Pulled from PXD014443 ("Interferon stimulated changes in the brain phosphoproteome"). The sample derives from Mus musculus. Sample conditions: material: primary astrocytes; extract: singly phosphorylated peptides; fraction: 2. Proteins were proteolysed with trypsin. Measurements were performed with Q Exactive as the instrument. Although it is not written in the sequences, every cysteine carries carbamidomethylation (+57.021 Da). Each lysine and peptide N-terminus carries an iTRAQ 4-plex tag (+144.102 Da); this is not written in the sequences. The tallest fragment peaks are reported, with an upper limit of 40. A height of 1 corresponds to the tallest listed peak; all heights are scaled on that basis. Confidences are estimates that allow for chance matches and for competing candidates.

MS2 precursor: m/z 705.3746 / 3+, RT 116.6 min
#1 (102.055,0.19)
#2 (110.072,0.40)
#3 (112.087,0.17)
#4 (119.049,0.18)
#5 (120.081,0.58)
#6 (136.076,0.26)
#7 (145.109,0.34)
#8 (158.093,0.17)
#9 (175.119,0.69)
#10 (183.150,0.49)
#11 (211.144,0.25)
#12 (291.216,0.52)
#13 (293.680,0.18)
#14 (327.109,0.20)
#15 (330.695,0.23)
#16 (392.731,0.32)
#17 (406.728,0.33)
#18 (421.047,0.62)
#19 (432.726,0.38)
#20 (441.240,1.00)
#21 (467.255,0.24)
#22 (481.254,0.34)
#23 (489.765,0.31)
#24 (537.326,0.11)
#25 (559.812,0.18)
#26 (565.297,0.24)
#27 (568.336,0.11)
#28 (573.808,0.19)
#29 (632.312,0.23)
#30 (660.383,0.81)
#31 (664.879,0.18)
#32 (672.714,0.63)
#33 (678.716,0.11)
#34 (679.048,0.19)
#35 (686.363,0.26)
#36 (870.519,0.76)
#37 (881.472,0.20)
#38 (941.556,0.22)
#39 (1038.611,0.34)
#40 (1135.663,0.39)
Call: RREPES[Phospho]PPAPIPLFGAR - 0.99
Modified residues: phosphorylation on S6; Molecular formula: C89[13C]3H149N27[15N]O27P; Calculated mass: 2113.0956 Da; Intensity explained: 63%; Backbone bonds with an ion: 8 of 16; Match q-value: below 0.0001; Observed mass: 2113.102 Da; Order not fixed by the main ion series: R1-E3, P4-E5, P10-I11, P12-A16
Ion assignments:
102.055,immonium E
112.087,immonium R-NH3
120.081,immonium F
145.109,cleaved tag
158.093,y1-NH3
175.119,y1
183.150,internal PI-CO
211.144,internal PI
293.680,b3++
330.695,y6++
406.728,b5++
441.240,b6-H3PO4++
489.765,b7-H3PO4++
568.336,y11++
573.808,b9-H3PO4++
660.383,y6
672.714,parent-H3PO4+++
870.519,y8
881.472,b6-H3PO4
941.556,y9
1038.611,y10
1135.663,y11